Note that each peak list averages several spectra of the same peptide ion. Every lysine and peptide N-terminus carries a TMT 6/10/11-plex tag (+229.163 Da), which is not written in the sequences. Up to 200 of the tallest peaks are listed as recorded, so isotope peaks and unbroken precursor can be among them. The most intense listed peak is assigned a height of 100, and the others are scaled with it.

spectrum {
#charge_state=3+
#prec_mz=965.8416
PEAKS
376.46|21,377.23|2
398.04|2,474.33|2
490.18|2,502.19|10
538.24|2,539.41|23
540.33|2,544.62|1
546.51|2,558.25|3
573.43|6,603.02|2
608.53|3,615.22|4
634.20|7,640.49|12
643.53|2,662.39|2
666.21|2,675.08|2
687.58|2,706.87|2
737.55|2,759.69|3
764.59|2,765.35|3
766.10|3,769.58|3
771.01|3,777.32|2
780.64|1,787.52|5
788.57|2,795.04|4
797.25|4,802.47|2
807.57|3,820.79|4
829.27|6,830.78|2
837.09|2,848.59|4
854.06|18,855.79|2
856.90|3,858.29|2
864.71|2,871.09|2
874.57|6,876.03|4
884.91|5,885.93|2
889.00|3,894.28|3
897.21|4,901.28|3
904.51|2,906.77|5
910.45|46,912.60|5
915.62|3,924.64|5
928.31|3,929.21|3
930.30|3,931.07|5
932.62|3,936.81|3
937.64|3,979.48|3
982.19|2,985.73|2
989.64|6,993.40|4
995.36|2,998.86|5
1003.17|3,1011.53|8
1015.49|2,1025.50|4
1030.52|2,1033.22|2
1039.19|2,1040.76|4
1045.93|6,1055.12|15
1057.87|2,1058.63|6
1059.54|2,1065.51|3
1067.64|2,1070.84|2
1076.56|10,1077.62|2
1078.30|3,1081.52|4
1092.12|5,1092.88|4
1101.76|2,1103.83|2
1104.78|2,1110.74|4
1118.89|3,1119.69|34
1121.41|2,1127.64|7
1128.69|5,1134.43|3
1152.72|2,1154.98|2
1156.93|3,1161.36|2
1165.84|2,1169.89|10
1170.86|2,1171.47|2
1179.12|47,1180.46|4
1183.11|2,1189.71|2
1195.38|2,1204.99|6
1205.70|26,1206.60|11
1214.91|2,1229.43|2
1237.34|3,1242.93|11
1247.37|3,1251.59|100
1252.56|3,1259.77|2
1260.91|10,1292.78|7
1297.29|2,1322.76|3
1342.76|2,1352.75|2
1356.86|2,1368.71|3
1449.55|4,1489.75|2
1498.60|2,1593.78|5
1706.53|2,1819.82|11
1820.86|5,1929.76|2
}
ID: MLVYQDLLSGDELLSDSFTYK
ID confidence: 0.99
Mods: only the fixed ones; Elemental formula: C126[13C]8H209N25[15N]2O41S; Calculated mass: 2894.5029 Da; Matched intensity: 52%; Cleavages seen: 13 of 20; Order not fixed by the main ion series: M1-V3, Y4-D6, G10-E12
Ion assignments: 376.46 (y1+), 539.41 (y2+), 540.33 (y2+ isotope), 573.43 (b3+), 640.49 (y3+), 787.52 (y4+), 788.57 (y4+ isotope), 854.06 (b13++), 874.57 (y5+), 910.45 (b14++), 979.48 (b6+), 989.64 (y6+), 1055.12 (b17++), 1058.63 (y7-H2O+), 1076.56 (y7+), 1077.62 (y7+ isotope), 1119.69 (b18-H2O++), 1179.12 (b19++), 1189.71 (y8+), 1205.70 (b8+), 1206.60 (b8+ isotope), 1251.59 (b20-H2O++), 1260.91 (b20++), 1292.78 (b9+), 1593.78 (b12+)

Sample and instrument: The sample material stems from Zea mays. MS2 fragmentation method: CID. The fragment scans are low resolution (about ±0.5 m/z).